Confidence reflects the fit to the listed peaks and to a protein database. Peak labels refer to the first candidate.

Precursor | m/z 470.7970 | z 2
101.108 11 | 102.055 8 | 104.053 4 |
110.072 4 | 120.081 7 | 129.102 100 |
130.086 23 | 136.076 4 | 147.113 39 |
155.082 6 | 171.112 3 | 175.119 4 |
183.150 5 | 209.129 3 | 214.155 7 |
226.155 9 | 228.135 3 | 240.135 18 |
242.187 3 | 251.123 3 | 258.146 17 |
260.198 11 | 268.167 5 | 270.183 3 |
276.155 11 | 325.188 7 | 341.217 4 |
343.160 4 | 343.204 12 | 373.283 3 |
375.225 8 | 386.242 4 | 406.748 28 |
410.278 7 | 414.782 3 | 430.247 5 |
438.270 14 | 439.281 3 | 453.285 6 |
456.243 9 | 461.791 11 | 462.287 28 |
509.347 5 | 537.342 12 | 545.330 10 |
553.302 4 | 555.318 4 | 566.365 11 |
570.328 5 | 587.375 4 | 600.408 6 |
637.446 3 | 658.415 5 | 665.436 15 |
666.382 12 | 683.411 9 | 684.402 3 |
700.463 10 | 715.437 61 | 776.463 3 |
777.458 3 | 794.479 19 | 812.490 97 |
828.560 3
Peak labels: 147.113 y1, 276.155 y2, 375.225 y3, 545.330 y5, 658.415 y6, 715.437 y7, 812.490 y8, 406.748 y8++, 226.155 b2, 453.285 b5, 566.365 b6, 665.436 b7, 794.479 b8, 129.102 y1-H2O, 130.086 y1-NH3, 258.146 y2-H2O, 209.129 b2-NH3, 776.463 b8-H2O, 777.458 b8-NH3, 101.108 a1, 637.446 a7, 461.791 prec-H2O++, 462.287 prec-NH3++, 155.082 int PG, 171.112 int GL, 228.135 int GLG, 268.167 int PGL, 270.183 int GLV, 325.188 int PGLG, 341.217 int GLGL, 438.270 int PGLGL, 537.342 int PGLGLV, 102.055 imm(E)
ID: KPGLGLVEK - confident
Formula: C43H77N11O12; Error: +4.4 ppm; Explained intensity: 76%; Backbone bonds with an ion: 8 of 8; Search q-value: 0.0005; Protein match: Coenzyme F420 hydrogenase subunit beta (fruB, Q6LXG6); Position in protein: 249-257; Species: Methanococcus maripaludis

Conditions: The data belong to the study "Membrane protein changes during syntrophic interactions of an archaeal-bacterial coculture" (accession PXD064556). Species in the dataset: Nitratidesulfovibrio vulgaris str. Hildenborough and Methanococcus maripaludis S2. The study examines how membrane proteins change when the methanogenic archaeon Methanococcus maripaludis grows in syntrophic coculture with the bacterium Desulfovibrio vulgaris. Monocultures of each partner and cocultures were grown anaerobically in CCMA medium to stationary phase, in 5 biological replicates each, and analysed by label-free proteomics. Sample details: treatment: monoculture; material: whole cells; medium: CCMA medium, anaerobic, 37 °C; time: stationary phase. Protease used: trypsin. Spectra were recorded on Orbitrap Exploris 480 using HCD fragmentation.